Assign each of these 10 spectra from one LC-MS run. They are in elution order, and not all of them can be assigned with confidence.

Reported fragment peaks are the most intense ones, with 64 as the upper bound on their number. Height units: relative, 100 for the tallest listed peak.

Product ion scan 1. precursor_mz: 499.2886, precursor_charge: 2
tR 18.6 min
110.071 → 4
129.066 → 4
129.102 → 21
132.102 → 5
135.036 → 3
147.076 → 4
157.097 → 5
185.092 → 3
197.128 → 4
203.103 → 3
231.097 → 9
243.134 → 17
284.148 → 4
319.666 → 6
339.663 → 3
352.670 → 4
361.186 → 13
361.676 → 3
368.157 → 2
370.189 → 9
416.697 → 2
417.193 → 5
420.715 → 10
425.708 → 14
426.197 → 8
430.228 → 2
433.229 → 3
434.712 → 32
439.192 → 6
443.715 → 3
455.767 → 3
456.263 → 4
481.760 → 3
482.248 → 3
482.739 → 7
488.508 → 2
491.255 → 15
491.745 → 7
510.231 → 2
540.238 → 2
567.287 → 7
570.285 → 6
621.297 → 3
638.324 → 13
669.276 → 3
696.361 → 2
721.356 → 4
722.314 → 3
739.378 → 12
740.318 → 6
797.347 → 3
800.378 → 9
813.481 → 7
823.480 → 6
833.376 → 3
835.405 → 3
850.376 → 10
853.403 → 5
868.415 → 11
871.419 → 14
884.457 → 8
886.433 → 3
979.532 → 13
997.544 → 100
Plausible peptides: no peptide assigned
Several fragments fit a peptide of similar m/z: KATEHATEL (2+), giving y1 132.102, b4 430.228, y4 433.229, b5 567.287, y5 570.285, b6 638.324, b7 739.378, y7 800.378, b8 868.415, y8 871.419

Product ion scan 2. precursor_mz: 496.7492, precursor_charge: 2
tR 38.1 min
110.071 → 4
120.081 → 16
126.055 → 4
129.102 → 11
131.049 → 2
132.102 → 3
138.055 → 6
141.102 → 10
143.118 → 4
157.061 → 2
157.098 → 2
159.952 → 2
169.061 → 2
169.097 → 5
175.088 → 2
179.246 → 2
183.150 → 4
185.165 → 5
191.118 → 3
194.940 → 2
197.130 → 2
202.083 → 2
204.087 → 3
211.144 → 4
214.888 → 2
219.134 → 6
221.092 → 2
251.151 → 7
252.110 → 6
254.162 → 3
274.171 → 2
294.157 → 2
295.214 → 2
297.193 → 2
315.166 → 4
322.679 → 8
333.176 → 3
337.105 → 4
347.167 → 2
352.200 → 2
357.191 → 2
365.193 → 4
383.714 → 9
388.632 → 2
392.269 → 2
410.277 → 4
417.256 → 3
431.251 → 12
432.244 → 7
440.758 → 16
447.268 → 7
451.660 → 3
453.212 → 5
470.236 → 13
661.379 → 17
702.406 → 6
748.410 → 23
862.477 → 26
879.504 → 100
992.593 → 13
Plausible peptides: {"KSESEVNSL": 0.65}
Annotation:
y1 132.102
y2 219.134
y3 333.176
y4 432.244
y3-H2O 315.166

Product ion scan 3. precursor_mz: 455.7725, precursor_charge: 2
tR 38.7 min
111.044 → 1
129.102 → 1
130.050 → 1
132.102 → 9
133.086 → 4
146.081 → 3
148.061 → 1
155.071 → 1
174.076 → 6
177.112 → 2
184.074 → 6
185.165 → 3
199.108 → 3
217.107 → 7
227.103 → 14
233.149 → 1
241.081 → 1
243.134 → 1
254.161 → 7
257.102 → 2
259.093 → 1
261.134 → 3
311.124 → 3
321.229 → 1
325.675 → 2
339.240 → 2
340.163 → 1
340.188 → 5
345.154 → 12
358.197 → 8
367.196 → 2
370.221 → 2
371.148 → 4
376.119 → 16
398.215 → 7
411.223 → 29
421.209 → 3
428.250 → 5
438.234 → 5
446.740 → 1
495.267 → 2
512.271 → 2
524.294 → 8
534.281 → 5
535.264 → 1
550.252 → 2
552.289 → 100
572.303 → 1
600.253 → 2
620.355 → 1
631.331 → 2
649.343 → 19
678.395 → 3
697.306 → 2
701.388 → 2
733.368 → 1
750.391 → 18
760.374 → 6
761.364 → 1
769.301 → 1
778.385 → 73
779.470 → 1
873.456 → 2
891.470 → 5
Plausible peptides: {"KPIPGGQTI": 0.35}
Annotation:
y1 132.102
y2 233.149
y6 572.303
b3 339.240
b7 678.395
b3-H2O 321.229
Likely interfering peptide: RPSGPGPEL (2+), giving b2 254.161, y3 358.197, b4 398.215, b5 495.267, y5 512.271, b6 552.289, b7 649.343, b8 778.385

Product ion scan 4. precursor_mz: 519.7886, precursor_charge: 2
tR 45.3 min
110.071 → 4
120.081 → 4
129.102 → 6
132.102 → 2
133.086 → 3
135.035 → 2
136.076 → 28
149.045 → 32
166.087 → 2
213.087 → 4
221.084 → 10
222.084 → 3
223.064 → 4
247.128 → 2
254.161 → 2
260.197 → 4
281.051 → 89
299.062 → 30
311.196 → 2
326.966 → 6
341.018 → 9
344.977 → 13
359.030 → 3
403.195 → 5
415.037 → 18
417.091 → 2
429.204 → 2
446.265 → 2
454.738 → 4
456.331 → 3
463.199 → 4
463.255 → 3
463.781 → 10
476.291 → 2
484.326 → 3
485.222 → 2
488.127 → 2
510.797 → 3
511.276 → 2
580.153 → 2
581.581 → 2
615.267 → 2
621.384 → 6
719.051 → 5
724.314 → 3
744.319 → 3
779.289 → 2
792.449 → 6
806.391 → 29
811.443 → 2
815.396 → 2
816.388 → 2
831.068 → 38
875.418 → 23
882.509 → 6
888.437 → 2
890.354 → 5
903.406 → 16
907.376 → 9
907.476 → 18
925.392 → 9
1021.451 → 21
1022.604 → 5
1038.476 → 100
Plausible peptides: {"RITIHGNDL": 0.50}
Annotation:
y1 132.102
y2 247.128
b4 484.326
b5 621.384
b5²⁺ 311.196
b7 792.449
b8 907.476
a4 456.331
prec-NH3²⁺ 511.276
H immonium 110.071

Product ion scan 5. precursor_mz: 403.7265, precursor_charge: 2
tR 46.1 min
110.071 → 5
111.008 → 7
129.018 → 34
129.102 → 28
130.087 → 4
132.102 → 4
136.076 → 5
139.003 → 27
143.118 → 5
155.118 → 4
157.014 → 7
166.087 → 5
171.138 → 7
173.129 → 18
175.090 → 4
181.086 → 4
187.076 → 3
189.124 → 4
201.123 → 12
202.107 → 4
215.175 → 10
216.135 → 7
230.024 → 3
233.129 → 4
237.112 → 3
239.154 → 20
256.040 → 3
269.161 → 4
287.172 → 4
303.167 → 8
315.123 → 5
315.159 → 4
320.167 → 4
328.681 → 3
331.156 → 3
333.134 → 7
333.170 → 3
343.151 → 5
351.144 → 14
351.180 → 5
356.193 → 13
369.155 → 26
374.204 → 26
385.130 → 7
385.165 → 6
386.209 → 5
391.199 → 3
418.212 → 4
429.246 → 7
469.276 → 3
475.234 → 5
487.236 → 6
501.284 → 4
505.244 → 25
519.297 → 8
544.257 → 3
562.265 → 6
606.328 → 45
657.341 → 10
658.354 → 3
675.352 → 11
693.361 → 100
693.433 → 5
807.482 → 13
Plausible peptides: {"ISSKAMGI": 0.99}
Precursor error: +2.1 ppm
Intensity explained: 41%
Bonds covered: 7 of 7
Annotation:
y1 132.102
y2 189.124
y3 320.167
y4 391.199
y5 519.297
y6 606.328
y7 693.361
b2 201.123
b7 675.352
b5-H2O 469.276
b7-H2O 657.341
a2 173.129
int(SKA-H2O) 269.161
int(SKA) 287.172
int(SSK) 303.167
int(SSKA) 374.204
int(SKAM) 418.212

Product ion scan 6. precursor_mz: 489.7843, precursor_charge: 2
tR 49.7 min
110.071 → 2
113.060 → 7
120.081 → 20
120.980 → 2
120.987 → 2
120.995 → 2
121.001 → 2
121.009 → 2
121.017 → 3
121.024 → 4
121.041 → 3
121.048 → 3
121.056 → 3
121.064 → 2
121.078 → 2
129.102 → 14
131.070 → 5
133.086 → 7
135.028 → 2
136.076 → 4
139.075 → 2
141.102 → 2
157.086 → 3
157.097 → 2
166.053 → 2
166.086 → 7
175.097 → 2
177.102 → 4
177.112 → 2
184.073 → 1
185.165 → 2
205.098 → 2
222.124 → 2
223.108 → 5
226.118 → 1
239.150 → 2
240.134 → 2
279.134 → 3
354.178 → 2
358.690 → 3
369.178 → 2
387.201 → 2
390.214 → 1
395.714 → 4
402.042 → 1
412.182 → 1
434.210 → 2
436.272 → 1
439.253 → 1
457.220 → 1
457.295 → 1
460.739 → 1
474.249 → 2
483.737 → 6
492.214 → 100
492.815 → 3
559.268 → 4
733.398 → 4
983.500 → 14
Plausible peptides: unknown

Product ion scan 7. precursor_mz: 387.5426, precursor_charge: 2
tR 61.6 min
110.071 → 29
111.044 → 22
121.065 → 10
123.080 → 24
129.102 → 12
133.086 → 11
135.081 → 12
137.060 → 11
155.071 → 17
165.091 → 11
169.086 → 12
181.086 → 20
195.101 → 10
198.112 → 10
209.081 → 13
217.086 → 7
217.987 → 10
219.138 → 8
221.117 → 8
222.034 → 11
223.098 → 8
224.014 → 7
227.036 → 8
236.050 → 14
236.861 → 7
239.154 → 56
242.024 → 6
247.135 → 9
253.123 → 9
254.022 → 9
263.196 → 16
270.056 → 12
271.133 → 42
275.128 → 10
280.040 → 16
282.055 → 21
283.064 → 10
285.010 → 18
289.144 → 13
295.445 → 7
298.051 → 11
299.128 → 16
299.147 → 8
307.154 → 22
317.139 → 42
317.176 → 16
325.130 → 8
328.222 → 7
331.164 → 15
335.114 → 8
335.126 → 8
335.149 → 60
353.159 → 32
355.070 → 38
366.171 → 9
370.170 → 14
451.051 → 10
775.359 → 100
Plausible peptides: none found

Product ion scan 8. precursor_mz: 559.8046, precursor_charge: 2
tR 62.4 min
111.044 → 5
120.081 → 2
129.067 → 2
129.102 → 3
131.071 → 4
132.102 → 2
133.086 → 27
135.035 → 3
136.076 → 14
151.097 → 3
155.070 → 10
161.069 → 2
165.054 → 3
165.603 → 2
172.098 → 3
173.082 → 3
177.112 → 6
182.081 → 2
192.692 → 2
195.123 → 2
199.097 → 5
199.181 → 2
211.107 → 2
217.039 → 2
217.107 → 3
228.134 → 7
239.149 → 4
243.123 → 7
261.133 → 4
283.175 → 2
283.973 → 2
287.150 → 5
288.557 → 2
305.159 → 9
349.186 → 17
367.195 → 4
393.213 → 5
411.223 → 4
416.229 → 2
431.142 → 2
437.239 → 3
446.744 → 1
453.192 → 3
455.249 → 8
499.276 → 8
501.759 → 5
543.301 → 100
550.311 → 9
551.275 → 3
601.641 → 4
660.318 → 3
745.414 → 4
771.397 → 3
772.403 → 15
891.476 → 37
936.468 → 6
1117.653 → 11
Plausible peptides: no confident match

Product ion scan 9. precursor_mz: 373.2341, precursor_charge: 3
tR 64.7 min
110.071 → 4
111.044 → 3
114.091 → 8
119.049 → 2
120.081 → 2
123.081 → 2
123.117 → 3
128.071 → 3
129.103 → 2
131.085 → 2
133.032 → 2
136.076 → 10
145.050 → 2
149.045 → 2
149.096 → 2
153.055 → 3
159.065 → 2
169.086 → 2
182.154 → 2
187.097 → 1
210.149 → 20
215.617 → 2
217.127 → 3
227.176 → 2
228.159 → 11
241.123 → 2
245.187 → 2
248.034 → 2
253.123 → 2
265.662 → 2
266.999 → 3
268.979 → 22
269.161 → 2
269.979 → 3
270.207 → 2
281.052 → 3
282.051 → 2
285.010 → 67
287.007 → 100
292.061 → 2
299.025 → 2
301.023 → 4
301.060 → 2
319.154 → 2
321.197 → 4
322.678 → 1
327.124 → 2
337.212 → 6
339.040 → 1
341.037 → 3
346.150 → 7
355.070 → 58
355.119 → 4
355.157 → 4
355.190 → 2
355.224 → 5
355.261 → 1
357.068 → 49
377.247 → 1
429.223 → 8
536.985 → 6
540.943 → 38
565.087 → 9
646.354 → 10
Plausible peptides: unassigned

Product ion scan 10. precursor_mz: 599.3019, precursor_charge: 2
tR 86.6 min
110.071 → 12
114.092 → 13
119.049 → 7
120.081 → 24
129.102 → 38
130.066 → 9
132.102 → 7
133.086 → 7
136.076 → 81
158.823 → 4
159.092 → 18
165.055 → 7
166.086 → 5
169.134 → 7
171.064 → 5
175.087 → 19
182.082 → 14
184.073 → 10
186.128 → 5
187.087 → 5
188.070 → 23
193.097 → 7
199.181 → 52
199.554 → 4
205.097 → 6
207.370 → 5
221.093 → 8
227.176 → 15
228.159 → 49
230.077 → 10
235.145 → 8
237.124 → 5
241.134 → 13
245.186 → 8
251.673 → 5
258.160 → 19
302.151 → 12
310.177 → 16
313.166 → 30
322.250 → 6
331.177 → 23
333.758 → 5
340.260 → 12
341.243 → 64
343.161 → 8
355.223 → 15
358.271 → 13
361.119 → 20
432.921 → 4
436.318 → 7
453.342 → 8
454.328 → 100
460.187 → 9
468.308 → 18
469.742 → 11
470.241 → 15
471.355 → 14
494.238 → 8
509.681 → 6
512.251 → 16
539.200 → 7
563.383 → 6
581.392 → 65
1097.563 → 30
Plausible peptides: no reliable match

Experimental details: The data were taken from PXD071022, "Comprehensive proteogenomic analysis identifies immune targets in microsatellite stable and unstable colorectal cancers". The material is from Homo sapiens. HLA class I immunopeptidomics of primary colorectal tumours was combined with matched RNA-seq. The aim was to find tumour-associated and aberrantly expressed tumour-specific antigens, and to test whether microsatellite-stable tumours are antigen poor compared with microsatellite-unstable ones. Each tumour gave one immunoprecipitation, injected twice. Sample conditions: material: primary tumor tissue (colon); clinical group: mucinous adenocarcinoma; extract: HLA class I peptides (W6/32 immunoprecipitation). These are peptides measured without any protease digest. Which instrument? Orbitrap Ascend.